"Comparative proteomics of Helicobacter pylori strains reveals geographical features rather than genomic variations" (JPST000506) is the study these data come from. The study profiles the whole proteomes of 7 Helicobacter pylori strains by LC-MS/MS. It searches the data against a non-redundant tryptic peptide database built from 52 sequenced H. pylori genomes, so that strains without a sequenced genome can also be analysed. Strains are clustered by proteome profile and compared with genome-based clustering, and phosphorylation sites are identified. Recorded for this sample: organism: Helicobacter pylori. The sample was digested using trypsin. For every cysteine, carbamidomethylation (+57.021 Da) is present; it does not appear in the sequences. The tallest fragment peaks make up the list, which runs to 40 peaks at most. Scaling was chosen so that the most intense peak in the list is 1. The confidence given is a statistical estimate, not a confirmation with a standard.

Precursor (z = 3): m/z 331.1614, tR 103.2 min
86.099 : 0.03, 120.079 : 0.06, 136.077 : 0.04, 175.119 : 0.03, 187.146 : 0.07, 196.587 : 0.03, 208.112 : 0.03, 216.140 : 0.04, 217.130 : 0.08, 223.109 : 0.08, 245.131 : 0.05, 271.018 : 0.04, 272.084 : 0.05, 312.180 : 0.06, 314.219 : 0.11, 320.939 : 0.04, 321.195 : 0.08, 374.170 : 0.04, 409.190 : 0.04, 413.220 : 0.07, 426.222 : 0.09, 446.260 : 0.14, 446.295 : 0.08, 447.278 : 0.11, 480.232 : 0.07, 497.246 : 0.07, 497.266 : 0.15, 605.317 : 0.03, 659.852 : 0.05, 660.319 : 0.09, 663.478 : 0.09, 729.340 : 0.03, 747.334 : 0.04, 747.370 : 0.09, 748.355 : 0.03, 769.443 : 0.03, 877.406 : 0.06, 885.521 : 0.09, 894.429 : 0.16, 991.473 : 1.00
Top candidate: PFSYANHR
How sure: 99%
Alternatives: nothing close
Monoisotopic mass: 990.4672 Da; Bond coverage: 7 of 7; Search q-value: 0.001; Protein match: Histidine--tRNA ligase (hisS, A0AB36KBN9); Protein positions: 387-394; Protein's organism: Helicobacter pylori; Precursor neutral mass: 990.462 Da; Residues whose order the peaks leave open: none
Peak identities:
- Imm-F, 120.079
- Imm-Y, 136.077
- y1, 175.119
- a2, 217.130
- b2, 245.131
- y2, 312.180
- b7^2, 409.190
- y3, 426.222
- y4-17, 480.232
- y4, 497.266
- y5, 660.319
- y6-18, 729.340
- y6, 747.370
- y7-17, 877.406
- y7, 894.429